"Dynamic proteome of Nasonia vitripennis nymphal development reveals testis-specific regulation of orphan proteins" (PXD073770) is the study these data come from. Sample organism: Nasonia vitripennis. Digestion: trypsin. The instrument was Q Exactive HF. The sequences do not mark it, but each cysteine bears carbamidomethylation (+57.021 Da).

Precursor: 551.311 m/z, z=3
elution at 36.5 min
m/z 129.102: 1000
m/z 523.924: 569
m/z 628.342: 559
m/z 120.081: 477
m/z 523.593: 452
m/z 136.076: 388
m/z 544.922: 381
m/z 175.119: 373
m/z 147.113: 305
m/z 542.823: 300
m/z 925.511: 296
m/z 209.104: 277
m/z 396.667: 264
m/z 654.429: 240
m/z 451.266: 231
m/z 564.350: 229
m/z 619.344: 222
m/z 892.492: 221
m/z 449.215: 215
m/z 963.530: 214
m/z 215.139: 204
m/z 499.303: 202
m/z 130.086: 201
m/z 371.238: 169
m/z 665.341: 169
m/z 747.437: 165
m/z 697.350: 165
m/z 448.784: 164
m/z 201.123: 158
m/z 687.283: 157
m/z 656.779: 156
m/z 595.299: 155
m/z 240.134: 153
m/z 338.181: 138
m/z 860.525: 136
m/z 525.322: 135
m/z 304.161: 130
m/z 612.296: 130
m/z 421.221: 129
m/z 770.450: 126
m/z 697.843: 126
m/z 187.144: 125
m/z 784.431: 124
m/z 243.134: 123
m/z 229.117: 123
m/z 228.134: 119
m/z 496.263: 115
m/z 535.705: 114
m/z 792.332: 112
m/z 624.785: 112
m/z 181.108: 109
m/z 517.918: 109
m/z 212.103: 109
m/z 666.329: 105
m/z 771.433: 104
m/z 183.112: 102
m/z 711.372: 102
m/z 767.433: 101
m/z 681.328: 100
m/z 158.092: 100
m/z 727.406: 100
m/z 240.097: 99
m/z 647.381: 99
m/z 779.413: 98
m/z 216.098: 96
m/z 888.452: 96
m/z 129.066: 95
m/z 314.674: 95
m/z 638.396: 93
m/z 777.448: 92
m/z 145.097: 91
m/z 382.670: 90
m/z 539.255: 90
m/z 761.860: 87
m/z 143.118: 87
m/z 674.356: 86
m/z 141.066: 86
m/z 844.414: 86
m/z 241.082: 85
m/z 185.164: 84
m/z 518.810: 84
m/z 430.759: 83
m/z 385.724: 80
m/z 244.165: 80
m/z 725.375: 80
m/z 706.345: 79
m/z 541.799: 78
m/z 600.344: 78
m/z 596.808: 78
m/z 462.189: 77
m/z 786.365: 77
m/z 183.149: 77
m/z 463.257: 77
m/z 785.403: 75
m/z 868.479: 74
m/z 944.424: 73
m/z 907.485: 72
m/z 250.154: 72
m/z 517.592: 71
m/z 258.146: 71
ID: RTLQEVGTELHQIK
Certainty: confident
Could also be: none
Mods: none; Monoisotopic mass: 1650.9053 Da; Explained intensity: 24%; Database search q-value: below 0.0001; Protein match: Peptidase A1 domain-containing protein (100114169, A0A7M7G1X4); Taxon: Nasonia vitripennis; Order not fixed by the main ion series: R1-L3, H11-I13
Peaks accounted for:
129.102,y1-H2O
130.086,y1-NH3
147.113,y1
250.154,b4 2+
314.674,b5 2+
371.238,b3
463.257,y8 2+
499.303,b4
525.322,y4
600.344,a5
628.342,b5
638.396,y5
727.406,b6
767.433,y6
784.431,b7
868.479,y7
907.485,y8-H2O
925.511,y8